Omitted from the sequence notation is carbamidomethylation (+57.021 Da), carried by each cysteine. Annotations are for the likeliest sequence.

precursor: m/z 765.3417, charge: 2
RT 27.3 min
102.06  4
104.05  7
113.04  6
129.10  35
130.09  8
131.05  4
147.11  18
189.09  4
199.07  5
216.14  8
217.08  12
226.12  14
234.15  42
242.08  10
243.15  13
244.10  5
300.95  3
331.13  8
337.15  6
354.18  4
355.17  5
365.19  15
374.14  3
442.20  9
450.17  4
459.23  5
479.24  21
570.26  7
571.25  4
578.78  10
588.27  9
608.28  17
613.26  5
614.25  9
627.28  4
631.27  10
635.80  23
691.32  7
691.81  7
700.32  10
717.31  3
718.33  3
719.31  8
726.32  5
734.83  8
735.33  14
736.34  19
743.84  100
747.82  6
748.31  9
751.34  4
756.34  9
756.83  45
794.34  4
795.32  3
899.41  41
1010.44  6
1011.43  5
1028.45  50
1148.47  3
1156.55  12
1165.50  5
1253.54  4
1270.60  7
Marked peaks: 147.11 is y1 +K | 234.15 is y2 +S | 365.19 is y3 +M | 479.24 is y4 +N | 608.28 is y5 +E | 736.34 is y6 +Q | 899.41 is y7 +Y | 1028.45 is y8 +E | 1156.55 is y9 +K | 578.78 is y9^2 | 1270.60 is y10 +N | 635.80 is y10^2 | 700.32 is y11^2 +E | 131.05 is b1 +(carb)-S | 374.14 is b3 +EN | 631.27 is b5 +KE | 794.34 is b6 +Y | 1165.50 is b9 +QEN | 129.10 is y1-H2O | 130.09 is y1-NH3 | 216.14 is y2-H2O | 718.33 is y6-H2O | 719.31 is y6-NH3 | 1010.44 is y8-H2O | 570.26 is y9-NH3^2 | 627.28 is y10-NH3^2 | 691.32 is y11-H2O^2 | 691.81 is y11-NH3^2 | 242.08 is b2-H2O | 613.26 is b5-H2O | 614.25 is b5-NH3 | 1148.47 is b9-NH3 | 756.34 is prec-H2O^2 | 756.83 is prec-NH3^2 | 243.15 is int(NK) | 244.10 is int(EN) | 102.06 is imm E | 104.05 is imm M
Leading candidate: (carb)-SENKEYQENMSK
Assignment confidence: 0.90
Mods: carbamylation on the N-terminus | Formula: C61H96N18O26S | Calculated mass: 1528.6464 Da | Error: +14.7 ppm | Intensity explained: 66% | Bond coverage: 11 of 11 | Residues the ladder does not order: none

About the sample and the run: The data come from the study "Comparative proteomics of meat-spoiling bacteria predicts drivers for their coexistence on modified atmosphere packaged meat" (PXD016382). Experimental condition: material: bacterial cells; medium: meat simulation medium; time: exponential growth phase. Digestion of the proteins employed trypsin. Tandem mass spectra were obtained on Q Exactive HF-X by means of HCD fragmentation.